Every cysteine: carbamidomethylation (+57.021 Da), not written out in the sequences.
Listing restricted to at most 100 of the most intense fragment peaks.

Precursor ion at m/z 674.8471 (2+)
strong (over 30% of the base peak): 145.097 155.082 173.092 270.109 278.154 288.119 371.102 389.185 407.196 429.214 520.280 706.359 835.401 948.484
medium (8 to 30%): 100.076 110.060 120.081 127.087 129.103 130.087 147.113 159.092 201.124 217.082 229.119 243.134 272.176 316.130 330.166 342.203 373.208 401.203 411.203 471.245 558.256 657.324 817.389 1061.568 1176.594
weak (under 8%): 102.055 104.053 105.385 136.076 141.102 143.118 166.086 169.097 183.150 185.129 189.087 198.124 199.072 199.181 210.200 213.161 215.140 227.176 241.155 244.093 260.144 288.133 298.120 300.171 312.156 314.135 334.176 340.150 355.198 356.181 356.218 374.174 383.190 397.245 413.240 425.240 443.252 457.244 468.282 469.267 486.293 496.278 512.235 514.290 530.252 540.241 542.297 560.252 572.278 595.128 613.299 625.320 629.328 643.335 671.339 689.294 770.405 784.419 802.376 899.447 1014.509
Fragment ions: [(288.12, "b3"), (270.11, "b3-18"), (835.40, "y6"), (948.48, "y7"), (145.10, "a2"), (706.36, "y5"), (173.09, "b2"), (389.19, "y3-18"), (278.15, "y2"), (407.20, "y3"), (429.21, "internal LEW"), (155.08, "b2-18"), (520.28, "y4"), (1176.59, "y9"), (401.20, "b4"), (373.21, "a4"), (201.12, "internal DL-28"), (147.11, "y1"), (1061.57, "y8"), (243.13, "internal LE"), (229.12, "internal DL"), (330.17, "internal TDL"), (159.09, "Imm-W"), (316.13, "internal EW"), (217.08, "internal TD"), (129.10, "y1-18"), (558.26, "internal EWIE"), (817.39, "y6-18"), (342.20, "internal DLL"), (411.20, "internal LEW-18"), (471.25, "internal DLLE"), (130.09, "y1-17"), (272.18, "internal WI-28"), (542.30, "internal LLEW"), (514.29, "b5"), (199.18, "internal LL-28"), (227.18, "internal LL"), (300.17, "internal WI"), (486.29, "a5"), (356.22, "internal LLE"), (199.07, "internal TD-18"), (383.19, "b4-18"), (312.16, "internal TDL-18"), (643.34, "b6"), (260.14, "y2-18"), (496.28, "b5-18"), (288.13, "internal EW-28"), (443.25, "internal TDLL"), (102.06, "Imm-E"), (104.05, "Imm-M"), (298.12, "internal EW-18"), (215.14, "internal LE-28"), (374.17, "internal IEM"), (625.32, "b6-18"), (560.25, "internal WIEM"), (189.09, "internal TD-28")]
Rank 1: ATDLLEWIEMK (99%)
Elemental formula: C61H97N13O19S | Error: +3.9 ppm | Explained intensity: 81% | Bonds covered: 9 of 10 | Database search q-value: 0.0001 | Protein match: Spectrin beta chain (LOC116290061, A0A6P8HCV3) | Position in protein: 348-358 | Precursor neutral mass: 1347.680 Da | Peptide ends: one end was not made by the enzyme | Order not fixed by the main ion series: A1-T2

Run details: Taxon: Actinia fragacea. Experimental condition: extract: SDT buffer protein extract, trypsin digest. The protease here was trypsin. Instrument and fragmentation method: Q Exactive HF, HCD.